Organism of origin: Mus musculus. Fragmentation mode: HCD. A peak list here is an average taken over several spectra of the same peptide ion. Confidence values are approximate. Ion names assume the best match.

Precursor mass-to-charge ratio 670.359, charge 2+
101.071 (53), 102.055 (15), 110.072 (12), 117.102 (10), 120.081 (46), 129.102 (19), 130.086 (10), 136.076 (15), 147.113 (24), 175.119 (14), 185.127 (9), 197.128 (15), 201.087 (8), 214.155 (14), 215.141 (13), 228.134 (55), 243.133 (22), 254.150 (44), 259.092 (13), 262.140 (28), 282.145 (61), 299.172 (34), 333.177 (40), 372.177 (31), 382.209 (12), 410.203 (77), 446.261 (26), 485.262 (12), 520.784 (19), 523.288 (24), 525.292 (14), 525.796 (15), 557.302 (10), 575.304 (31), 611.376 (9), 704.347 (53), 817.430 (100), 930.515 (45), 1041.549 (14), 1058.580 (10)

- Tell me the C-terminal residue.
  That is lysine (K).

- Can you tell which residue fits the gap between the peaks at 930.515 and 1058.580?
  It works out to 128.065, which fits glutamine (Q) (residue mass 128.059).

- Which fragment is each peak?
  101.071: immonium Q; 102.055: immonium E; 129.102: y1-H2O; 130.086: y1-NH3; 147.113: y1; 185.127: int LA; 215.141: int LE-CO; 228.134: int VQ; 243.133: int LE; 254.150: a3; 259.092: int EE; 262.140: y2; 282.145: b3; 299.172: int AVQ; 333.177: y3; 372.177: int LEE; 382.209: a4; 410.203: b4; 446.261: y4; 485.262: int ILEE; 520.784: y9-H2O²⁺; 523.288: b5; 575.304: y5; 704.347: y6; 817.430: y7; 930.515: y8; 1041.549: y9-NH3; 1058.580: y9

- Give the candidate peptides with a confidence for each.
  Q[Gln->pyro-Glu]AVQILEELADK
Assignment confidence: very strong
Close rivals: none in contention

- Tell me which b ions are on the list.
  b3, b4 and b5.

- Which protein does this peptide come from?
  Endophilin-A2 (Sh3gl1, Q62419), residues 228 to 239.

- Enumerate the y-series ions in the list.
  y1, y2, y3, y4, y5, y6, y7, y8 and y9.